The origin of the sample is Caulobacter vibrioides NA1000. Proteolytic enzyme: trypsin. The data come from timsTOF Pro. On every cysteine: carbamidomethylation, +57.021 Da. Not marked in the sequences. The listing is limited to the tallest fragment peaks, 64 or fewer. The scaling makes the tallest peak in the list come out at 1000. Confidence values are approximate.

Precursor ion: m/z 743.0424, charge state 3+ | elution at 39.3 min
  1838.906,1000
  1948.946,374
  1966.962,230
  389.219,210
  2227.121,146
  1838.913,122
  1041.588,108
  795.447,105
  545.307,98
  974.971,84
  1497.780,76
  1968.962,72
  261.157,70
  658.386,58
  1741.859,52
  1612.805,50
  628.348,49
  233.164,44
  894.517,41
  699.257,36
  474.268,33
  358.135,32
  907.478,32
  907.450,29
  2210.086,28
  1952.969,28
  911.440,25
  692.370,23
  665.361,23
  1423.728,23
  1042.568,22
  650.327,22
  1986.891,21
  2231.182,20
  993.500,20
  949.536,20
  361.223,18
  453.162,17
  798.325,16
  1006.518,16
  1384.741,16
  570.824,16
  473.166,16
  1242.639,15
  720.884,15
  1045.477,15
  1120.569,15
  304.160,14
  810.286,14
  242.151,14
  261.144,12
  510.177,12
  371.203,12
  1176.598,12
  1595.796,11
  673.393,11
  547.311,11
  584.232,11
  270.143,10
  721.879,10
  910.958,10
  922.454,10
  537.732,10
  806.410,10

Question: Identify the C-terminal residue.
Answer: It is arginine (R).

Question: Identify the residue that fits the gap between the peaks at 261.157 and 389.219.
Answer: A difference of 128.062 is observed; it matches glutamine (Q), residue mass 128.059.

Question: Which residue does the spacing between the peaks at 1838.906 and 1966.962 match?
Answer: Delta = 128.056; match: glutamine (Q) (residue mass 128.059).

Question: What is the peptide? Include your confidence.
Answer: FIQPEDGGQDVFVHIAAVER (high)

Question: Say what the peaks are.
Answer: {"1838.906": "y17", "1948.946": "y18-H2O", "1966.962": "y18", "389.219": "b3", "2227.121": "precursor", "1041.588": "y9", "795.447": "y7", "545.307": "y5", "974.971": "y18-H2O²⁺", "1497.780": "y14", "261.157": "b2", "658.386": "y6", "1741.859": "y16", "1612.805": "y15", "628.348": "y11²⁺", "233.164": "a2", "894.517": "y8", "474.268": "y4", "358.135": "internal DGGQ", "911.440": "y17-NH3²⁺", "692.370": "y12²⁺", "1423.728": "y13-NH3", "361.223": "a3", "570.824": "y10²⁺", "720.884": "y13²⁺", "304.160": "y2", "242.151": "internal IQ", "371.203": "b3-H2O", "1595.796": "y15-NH3", "584.232": "internal PEDGGQ", "910.958": "y17-H2O²⁺"}

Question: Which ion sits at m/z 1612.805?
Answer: The peak at m/z 1612.805 is the ion y15, which here means the last 15 residues (DGGQDVFVHIAAVER), charge 1+.

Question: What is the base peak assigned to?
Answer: m/z 1838.906 is identified as y17, representing the last 17 residues (PEDGGQDVFVHIAAVER), charge 1+.

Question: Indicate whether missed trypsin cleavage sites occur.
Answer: None present.

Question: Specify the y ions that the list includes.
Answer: y2, y4, y5, y6, y7, y8, y9, y10, y11, y12, y13, y14, y15, y16, y17 and y18.